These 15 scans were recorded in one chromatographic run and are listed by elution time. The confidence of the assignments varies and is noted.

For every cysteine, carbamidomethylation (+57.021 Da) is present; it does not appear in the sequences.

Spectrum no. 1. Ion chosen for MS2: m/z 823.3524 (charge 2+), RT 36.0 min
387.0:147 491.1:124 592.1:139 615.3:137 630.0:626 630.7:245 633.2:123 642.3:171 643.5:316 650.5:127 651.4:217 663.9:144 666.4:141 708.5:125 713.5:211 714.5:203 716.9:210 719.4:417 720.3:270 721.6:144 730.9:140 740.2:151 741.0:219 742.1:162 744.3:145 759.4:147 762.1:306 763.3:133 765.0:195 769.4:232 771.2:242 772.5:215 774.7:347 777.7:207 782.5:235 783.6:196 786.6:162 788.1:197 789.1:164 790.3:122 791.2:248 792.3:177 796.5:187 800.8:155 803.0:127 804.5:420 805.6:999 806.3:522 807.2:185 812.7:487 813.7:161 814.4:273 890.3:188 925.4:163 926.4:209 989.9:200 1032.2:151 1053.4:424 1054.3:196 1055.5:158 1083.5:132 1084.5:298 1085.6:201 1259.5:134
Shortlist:
* AFNCVYQEQDGEGK selected as M+1: 0.65
Fragment ions: 592.1: b5+; 615.3: y6-H2O+; 633.2: y6+; 744.3: y7-H2O+; 762.1: y7+; 763.3: y7+ iso1; 890.3: y8+; 1053.4: y9+; 1054.3: y9+ iso1

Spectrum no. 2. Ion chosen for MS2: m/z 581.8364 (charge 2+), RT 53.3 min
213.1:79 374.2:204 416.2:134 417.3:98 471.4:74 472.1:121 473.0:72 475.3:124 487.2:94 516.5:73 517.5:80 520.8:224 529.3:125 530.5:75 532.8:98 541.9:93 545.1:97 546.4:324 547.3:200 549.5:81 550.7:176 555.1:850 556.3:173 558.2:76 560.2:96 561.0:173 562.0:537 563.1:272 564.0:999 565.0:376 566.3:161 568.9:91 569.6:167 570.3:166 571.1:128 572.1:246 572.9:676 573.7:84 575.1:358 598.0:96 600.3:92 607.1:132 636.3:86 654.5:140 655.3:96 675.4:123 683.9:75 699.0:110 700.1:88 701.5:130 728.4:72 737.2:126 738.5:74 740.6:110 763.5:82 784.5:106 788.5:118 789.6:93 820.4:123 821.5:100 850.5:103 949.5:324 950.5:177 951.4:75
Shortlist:
* LVEGYLLGAAR selected as M+1: 0.99
Formula: C53H88N14O15 | Cleavages seen: 6 of 10
Fragment ions: 213.1: b2+; 374.2: y4+; 475.3: y9++; 487.2: y5+; 562.0: b5+; 600.3: y6+; 675.4: b6+; 763.5: y7+; 788.5: b7+; 820.4: y8+; 949.5: y9+; 950.5: y9+ iso1

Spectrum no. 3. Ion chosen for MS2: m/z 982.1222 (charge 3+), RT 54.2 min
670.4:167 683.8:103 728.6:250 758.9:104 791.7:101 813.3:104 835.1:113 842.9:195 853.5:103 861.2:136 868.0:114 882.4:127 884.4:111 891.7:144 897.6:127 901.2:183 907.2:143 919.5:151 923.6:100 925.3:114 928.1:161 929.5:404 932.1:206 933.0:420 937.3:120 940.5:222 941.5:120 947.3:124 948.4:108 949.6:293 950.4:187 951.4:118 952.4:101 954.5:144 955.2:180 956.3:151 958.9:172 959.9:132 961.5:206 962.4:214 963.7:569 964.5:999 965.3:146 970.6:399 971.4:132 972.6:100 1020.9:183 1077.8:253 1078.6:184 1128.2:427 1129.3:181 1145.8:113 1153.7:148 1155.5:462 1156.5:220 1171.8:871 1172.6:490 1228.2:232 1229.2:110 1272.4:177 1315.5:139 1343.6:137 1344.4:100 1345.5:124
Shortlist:
* QEGSSLSTNVQEQQGSKPLCDFSNFR selected as M+1: 0.85
Formula: C122H191N37O46S | Cleavages seen: 9 of 25
Fragment ions: 670.4: y5+; 758.9: b14++; 907.2: y15++; 1077.8: y18++; 1128.2: y19++; 1155.5: y9+; 1156.5: y9+ iso1; 1171.8: y20++; 1228.2: y21++; 1343.6: y24++

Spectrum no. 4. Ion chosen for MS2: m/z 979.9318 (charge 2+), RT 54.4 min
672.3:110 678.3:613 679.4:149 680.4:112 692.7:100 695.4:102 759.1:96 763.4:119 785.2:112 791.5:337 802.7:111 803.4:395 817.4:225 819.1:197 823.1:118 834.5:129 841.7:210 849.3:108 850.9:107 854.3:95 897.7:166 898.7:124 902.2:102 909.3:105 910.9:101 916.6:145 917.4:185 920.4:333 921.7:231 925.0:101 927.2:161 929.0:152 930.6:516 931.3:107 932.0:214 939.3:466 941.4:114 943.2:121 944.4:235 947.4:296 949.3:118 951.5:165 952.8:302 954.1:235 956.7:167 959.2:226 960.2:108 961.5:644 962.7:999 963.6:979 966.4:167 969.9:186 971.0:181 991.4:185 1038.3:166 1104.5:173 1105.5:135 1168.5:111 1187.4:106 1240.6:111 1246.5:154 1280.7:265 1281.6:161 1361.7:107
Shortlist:
* LYCCQELAEISQQCR selected as M+1: 0.99
Formula: C79H128N24O28S3 | Cleavages seen: 6 of 14
Fragment ions: 678.3: y5+; 679.4: y5+ iso1; 791.5: y6+; 854.3: b6+; 920.4: y7+; 949.3: b7-H2O+; 991.4: y8+; 1038.3: b8+; 1104.5: y9+; 1105.5: y9+ iso1; 1280.7: b10+; 1281.6: b10+ iso1; 1361.7: y11+

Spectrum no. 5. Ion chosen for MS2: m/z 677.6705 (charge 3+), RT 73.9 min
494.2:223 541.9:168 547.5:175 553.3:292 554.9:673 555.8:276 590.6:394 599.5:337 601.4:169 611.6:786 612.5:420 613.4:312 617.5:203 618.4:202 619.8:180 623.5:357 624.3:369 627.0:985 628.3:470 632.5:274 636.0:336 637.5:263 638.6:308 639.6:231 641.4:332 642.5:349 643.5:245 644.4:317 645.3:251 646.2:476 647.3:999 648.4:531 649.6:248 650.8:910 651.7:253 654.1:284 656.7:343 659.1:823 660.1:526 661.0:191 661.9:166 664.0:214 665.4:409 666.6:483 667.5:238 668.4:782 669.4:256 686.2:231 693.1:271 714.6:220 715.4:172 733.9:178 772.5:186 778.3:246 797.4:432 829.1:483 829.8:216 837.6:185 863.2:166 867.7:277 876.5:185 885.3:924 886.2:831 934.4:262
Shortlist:
* LFILDHHDNFMPFLDR selected as M+1: 0.99
Formula: C95H136N24O24S | Cleavages seen: 7 of 15
Fragment ions: 553.3: b9++ or y13+++; 627.0: b10++; 646.2: y10++; 647.3: y5+; 648.4: y5+ iso1; 772.5: y12++; 778.3: y6+; 829.1: y13++; 876.5: b7+; 885.3: y14++

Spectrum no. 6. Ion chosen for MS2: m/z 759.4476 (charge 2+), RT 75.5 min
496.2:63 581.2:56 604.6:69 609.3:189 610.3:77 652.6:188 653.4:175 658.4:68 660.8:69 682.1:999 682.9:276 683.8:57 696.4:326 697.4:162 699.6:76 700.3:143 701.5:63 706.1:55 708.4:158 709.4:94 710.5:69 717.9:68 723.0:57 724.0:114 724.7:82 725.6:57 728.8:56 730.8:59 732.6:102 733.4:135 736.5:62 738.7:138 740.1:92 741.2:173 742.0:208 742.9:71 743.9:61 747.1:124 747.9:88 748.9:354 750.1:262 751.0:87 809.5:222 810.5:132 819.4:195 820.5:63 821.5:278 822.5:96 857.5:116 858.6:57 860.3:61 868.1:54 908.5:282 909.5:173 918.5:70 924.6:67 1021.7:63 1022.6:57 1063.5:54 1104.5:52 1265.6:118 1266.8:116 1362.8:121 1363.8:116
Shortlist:
* GPPPFIVIPEVVPR selected as M+1: 0.98
Formula: C74H117N17O17 | Cleavages seen: 7 of 13
Fragment ions: 496.2: b5+; 609.3: b6+; 610.3: b6+ iso1; 682.1: y12++; 696.4: y6+; 697.4: y6+ iso1; 708.4: b7+; 709.4: b7+ iso1; 809.5: y7+; 810.5: y7+ iso1; 821.5: b8+; 822.5: b8+ iso1; 908.5: y8+; 909.5: y8+ iso1; 918.5: b9+; 1021.7: y9+; 1265.6: y11+; 1266.8: y11+ iso1; 1362.8: y12+; 1363.8: y12+ iso1

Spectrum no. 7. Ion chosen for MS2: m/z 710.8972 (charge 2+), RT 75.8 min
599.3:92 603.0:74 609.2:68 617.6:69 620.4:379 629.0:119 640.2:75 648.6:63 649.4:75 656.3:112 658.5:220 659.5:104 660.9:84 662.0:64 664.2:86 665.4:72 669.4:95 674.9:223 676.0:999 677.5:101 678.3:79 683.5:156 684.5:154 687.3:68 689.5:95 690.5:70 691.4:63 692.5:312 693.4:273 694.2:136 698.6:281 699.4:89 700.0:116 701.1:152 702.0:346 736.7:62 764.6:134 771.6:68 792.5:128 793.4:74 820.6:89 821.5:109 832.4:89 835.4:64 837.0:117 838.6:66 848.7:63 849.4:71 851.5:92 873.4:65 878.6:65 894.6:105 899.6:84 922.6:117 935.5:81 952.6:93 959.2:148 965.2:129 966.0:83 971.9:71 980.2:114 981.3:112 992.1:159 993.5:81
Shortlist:
* LEALAAELYALSR selected as M+1: 0.60
Fragment ions: 609.2: y5+; 851.5: y7+; 922.6: y8+; 993.5: y9+

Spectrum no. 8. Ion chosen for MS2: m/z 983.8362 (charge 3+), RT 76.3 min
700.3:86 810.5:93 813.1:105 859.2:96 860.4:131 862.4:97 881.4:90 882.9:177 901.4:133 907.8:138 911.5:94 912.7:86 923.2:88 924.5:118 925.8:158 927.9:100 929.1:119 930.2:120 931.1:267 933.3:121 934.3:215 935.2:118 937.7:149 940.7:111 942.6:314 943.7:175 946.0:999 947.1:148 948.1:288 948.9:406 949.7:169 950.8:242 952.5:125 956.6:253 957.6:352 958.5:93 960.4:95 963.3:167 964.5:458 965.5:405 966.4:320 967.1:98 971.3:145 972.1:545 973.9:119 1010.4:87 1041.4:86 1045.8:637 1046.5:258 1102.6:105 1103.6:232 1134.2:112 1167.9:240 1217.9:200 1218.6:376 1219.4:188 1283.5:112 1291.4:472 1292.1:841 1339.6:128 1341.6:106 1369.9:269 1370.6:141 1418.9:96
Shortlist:
* IPGVFTEDFPARPPVVFDYTSQNVPR selected as M+1: 0.95
Formula: C137H202N34O39 | Cleavages seen: 10 of 25
Fragment ions: 700.3: y6+; 946.0: y25+++; 964.5: y8+; 972.1: y17++; 1045.8: y18++; 1103.6: b10+; 1167.9: y20++; 1218.6: y21++; 1292.1: y22++; 1369.9: y24++

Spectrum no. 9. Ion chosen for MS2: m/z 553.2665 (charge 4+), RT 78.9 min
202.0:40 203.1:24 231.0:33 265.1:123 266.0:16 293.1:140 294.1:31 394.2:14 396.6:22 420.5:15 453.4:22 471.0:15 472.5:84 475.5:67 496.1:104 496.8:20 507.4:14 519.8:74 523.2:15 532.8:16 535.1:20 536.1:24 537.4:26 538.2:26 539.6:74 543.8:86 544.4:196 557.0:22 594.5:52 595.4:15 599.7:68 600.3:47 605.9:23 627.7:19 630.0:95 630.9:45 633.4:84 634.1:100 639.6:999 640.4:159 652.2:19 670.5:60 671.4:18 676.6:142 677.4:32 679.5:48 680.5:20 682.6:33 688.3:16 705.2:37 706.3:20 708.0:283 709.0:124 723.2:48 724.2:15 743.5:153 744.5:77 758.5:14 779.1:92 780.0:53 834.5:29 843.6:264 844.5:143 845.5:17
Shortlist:
* YETEEAAGVAHFVEHMLFK selected as M+2: 0.99
Formula: C101H146N24O30S | Cleavages seen: 9 of 18
Fragment ions: 265.1: a2+; 293.1: b2+; 472.5: y12+++; 496.1: y13+++; 538.2: y4+; 594.5: y9++; 630.0: y10++; 639.6: y17+++; 679.5: y11++; 705.2: b6-H2O+; 706.3: b6-H2O+ iso1; 708.0: y12++; 723.2: b6+; 724.2: b6+ iso1; 743.5: y13++; 779.1: y14++; 843.6: y15++

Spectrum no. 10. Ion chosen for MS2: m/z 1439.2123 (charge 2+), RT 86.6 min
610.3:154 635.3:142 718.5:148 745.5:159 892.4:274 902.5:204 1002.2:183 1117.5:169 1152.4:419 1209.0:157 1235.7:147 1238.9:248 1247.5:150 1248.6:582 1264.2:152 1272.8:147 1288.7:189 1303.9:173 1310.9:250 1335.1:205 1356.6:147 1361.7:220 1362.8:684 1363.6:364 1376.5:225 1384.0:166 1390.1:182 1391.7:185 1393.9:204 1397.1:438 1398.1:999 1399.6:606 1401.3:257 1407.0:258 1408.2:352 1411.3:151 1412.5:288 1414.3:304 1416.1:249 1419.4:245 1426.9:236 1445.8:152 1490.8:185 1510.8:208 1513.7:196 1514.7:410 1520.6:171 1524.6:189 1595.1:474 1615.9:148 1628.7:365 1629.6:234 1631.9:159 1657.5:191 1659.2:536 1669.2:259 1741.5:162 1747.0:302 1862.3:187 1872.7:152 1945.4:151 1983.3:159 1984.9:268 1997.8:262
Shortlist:
* SLFLLSGGGNDFSAFDPSTASPQ[Deamidated]AYVVK selected as M+1: 0.25
Fragment ions: 718.5: b7+; 892.4: y8+; 1152.4: y23++; 1248.6: y12+; 1510.8: y14+; 1513.7: b15+; 1628.7: b16+; 1629.6: b16+ iso1; 1984.9: b20+

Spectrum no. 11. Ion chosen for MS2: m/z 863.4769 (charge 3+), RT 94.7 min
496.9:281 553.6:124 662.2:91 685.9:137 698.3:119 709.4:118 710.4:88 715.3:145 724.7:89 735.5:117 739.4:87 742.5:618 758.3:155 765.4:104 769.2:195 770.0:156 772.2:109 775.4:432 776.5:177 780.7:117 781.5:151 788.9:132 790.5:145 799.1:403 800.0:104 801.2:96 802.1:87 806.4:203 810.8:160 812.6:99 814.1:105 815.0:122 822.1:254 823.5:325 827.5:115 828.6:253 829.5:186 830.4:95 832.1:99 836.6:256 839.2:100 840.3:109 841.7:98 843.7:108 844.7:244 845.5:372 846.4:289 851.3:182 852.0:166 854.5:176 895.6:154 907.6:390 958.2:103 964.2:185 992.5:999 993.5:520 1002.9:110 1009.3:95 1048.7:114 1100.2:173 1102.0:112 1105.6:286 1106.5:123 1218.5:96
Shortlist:
* NVYN[Deamidated]GLLSPGQLLIIPQNYVIMK: 0.80
* N[Deamidated]VYNGLLSPGQLLIIPQNYVIMK: 0.05
The site of the modification is ambiguous.
Fragment ions (best match): 662.2: b6+; 685.9: b13++; 742.5: b14++; 758.3: b7-NH3+; 775.4: b7+; 776.5: b7+ iso1; 799.1: b15++; 895.6: y7+; 907.6: y16++; 964.2: y17++; 992.5: y8+; 993.5: y8+ iso1; 1105.6: y9+; 1218.5: y10+

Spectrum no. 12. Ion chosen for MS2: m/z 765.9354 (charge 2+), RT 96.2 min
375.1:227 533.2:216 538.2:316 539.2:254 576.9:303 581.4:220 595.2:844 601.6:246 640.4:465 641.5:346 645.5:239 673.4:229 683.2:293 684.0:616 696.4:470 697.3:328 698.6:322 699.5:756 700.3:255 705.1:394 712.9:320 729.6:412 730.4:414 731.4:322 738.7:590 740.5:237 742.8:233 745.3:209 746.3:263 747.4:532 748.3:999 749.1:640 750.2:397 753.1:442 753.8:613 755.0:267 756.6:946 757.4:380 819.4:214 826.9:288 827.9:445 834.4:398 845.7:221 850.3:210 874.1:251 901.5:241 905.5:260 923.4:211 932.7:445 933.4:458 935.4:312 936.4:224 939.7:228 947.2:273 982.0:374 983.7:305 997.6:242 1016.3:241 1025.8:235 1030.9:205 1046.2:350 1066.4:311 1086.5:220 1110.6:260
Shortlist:
* LAFLYLLTGYLDK selected as M+1: 0.40
Fragment ions: 375.1: y3+; 538.2: y4+; 595.2: y5+; 673.4: y11++; 696.4: y6+; 756.6: precursor-H2O++; 834.4: b7+; 905.5: y8-NH3+; 935.4: b8+; 936.4: b8+ iso1

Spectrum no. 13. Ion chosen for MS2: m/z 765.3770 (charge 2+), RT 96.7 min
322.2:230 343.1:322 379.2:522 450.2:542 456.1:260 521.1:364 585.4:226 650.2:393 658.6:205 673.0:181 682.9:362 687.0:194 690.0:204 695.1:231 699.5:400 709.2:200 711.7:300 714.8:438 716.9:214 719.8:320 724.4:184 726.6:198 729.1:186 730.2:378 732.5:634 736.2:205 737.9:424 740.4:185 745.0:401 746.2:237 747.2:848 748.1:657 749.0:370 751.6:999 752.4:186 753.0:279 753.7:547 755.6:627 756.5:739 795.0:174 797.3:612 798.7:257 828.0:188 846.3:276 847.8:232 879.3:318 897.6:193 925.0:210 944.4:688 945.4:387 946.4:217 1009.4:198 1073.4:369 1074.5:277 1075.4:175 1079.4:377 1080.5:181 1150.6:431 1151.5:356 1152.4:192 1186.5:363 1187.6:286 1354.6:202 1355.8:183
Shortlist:
* DNILEFFEAAGFR selected as M+1: 0.99
Formula: C71H101N17O21 | Cleavages seen: 10 of 12
Fragment ions: 322.2: y2+; 343.1: b3+; 379.2: y3+; 450.2: y4+; 456.1: b4+; 521.1: y5+; 585.4: b5+; 650.2: y6+; 755.6: precursor-H2O++; 797.3: y7+; 879.3: b7+; 944.4: y8+; 945.4: y8+ iso1; 1073.4: y9+; 1074.5: y9+ iso1; 1079.4: b9+; 1080.5: b9+ iso1; 1150.6: b10+; 1151.5: b10+ iso1; 1186.5: y10+; 1187.6: y10+ iso1; 1354.6: b12+

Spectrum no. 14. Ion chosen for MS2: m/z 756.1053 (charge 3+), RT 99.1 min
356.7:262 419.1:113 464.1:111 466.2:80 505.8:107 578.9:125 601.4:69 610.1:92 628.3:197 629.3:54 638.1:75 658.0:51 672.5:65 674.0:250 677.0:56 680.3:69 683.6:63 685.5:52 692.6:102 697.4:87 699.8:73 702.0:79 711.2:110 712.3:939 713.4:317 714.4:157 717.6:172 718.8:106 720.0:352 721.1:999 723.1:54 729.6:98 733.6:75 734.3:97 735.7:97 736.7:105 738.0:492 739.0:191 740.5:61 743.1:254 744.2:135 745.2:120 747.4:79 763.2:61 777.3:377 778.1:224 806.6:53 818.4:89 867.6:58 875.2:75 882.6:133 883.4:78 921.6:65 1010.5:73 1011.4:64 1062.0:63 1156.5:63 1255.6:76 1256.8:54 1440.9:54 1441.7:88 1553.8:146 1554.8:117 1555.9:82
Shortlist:
* IPGVGLLYTELVQGIPPVFPR selected as M+1: 0.90
Formula: C109H173N25O27 | Cleavages seen: 7 of 20
Fragment ions: 356.7: y6++; 419.1: y3+; 505.8: y9++; 578.9: b11++; 628.3: b12++; 692.6: b13++; 712.3: y6+; 713.4: y6+ iso1; 721.1: b14++; 777.3: b15++; 882.6: y8+; 883.4: y8+ iso1; 921.6: y16++; 1010.5: y9+; 1156.5: b11+; 1255.6: b12+; 1256.8: b12+ iso1; 1440.9: b14+; 1553.8: b15+; 1554.8: b15+ iso1

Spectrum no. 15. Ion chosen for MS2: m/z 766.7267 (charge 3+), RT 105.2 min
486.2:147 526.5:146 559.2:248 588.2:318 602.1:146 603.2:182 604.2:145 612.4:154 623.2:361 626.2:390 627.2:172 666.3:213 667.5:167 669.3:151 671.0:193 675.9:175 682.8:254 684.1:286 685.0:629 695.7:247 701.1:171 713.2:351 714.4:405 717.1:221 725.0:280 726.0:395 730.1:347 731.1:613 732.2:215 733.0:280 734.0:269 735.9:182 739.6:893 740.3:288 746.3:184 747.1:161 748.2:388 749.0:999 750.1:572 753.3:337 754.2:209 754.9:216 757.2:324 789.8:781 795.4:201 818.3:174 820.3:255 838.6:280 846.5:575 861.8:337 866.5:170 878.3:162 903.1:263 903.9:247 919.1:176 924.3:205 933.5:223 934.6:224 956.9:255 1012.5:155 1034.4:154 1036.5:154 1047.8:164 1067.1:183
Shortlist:
* ETDFIDVLLSIQQEYNLTR selected as M+1: 0.98
Formula: C102H161N25O35 | Cleavages seen: 7 of 18
Fragment ions: 588.2: b5-H2O+; 626.2: y10++; 666.3: y5+; 682.8: y11++; 739.6: y12++; 795.4: y6+; 820.3: b7+; 846.5: y14++; 903.1: y15++; 933.5: b8+; 1034.4: y17++ or y8-NH3+

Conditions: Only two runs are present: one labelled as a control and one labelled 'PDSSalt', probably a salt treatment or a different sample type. Proteolysis was carried out with trypsin. Fragmented using CID. Fragment masses are of low resolution, good to about 0.5 m/z.